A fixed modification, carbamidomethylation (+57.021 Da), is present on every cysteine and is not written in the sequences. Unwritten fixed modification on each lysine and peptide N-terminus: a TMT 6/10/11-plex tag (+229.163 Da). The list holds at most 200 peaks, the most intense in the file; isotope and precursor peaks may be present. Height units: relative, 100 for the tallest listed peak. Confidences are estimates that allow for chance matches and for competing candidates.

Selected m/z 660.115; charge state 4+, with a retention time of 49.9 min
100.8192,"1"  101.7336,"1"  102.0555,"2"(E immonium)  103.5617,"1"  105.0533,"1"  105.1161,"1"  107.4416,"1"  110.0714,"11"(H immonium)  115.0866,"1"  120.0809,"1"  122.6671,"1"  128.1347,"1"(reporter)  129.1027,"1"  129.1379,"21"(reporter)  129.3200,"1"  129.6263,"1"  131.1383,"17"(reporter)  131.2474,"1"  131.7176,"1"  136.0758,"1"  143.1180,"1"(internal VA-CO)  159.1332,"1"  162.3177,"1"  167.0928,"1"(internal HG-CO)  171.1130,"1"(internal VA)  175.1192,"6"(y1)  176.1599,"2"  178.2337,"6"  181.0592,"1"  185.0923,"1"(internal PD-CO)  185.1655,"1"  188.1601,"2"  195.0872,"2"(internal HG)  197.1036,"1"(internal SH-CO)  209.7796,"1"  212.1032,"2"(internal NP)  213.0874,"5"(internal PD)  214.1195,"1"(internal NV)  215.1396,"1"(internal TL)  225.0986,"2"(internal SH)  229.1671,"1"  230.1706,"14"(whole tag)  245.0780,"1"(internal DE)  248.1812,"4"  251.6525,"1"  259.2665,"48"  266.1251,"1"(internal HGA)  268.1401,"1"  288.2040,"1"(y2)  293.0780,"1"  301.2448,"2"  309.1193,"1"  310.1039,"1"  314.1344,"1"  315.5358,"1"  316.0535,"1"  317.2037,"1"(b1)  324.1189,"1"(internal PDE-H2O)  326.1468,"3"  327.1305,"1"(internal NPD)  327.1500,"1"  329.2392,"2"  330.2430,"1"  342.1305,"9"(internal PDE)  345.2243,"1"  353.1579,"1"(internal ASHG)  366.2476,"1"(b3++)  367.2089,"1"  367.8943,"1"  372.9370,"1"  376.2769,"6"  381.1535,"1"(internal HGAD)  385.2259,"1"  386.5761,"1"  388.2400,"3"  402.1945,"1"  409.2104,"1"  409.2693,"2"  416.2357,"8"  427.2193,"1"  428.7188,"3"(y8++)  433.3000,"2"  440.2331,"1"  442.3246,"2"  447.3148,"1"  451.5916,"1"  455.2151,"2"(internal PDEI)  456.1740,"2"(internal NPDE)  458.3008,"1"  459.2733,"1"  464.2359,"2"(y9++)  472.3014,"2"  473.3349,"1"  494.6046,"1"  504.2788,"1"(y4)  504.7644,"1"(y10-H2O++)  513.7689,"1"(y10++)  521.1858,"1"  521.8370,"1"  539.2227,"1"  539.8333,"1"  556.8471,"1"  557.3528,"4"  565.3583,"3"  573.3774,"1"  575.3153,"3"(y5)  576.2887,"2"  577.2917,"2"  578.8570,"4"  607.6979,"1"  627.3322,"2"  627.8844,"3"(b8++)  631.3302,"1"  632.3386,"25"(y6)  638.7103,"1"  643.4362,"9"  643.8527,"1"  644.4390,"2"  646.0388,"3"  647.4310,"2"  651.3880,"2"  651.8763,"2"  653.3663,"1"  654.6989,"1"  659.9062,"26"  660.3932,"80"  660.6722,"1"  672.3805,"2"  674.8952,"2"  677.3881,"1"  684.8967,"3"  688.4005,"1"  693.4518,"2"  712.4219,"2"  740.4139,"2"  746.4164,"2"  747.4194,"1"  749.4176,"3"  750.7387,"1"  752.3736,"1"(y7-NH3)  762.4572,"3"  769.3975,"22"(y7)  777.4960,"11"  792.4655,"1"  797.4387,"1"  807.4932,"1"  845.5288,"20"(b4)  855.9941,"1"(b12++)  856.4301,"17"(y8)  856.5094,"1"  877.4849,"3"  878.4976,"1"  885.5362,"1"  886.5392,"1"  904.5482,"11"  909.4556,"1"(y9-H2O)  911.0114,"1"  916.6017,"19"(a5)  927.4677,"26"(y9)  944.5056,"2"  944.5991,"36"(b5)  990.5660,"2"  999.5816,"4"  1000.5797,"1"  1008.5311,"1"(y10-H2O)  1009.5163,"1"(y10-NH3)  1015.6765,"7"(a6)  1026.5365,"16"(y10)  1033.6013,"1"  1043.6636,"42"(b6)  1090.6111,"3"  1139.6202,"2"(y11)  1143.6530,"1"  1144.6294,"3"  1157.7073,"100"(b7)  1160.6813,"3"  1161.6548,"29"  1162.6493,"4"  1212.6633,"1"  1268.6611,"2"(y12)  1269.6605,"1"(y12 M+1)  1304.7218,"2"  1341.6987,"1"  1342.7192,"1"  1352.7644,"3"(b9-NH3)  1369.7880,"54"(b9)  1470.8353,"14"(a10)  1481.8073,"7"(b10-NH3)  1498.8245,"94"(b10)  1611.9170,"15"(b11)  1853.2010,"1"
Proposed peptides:
1. SKGNVVNPDEIVASHGADTLR (99%)
Mods: only the fixed ones; Molecular formula: C107[13C]8H191N31[15N]2O37; Explained intensity: 62%; Cleavages seen: 18 of 20; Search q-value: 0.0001; Source protein: Leucine--tRNA ligase (leuS, P36430); Protein positions: 580-600; Organism: Bacillus subtilis

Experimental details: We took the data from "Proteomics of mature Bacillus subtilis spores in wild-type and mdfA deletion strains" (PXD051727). Organism of origin: Bacillus subtilis PY79. The sample: strain: PY79; material: mature spores; extract: high pH reversed-phase peptide fraction; fraction: 4. Digest: trypsin. Data acquired on Orbitrap Fusion.